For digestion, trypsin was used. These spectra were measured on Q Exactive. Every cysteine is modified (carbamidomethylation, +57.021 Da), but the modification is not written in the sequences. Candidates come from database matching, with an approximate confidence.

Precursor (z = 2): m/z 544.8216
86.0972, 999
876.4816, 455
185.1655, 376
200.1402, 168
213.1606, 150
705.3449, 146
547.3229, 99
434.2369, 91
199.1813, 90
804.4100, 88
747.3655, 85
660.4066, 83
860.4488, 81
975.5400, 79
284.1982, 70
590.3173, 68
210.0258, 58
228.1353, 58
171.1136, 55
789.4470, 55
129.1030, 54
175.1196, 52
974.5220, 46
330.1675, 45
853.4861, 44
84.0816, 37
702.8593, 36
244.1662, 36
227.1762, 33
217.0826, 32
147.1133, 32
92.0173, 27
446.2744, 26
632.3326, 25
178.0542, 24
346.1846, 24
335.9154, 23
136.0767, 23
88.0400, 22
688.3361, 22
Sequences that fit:
* IVSELISATR | confident, 99%
Chemical formula: C47H85N13O16; Bonds covered: 6 of 9; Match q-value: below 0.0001; Order taken from the database: I1-V2, S7-T9
Fragment ions:
Imm-L/I: 86.10
y1: 175.12
a2: 185.17
int. LI-CO: 199.18
b2: 213.16
int. SE: 217.08
int. LI: 227.18
int. SEL: 330.17
y4: 434.24
y5: 547.32
y6: 660.41
y7: 789.45
y8: 876.48
Probable second peptide in the scan: LGLVDGGDTLK/2 at m/z 544.31, with y1 147.11, b2 171.11, b3 284.20, y6 590.32, y7 705.34, y8 804.41, y10 974.52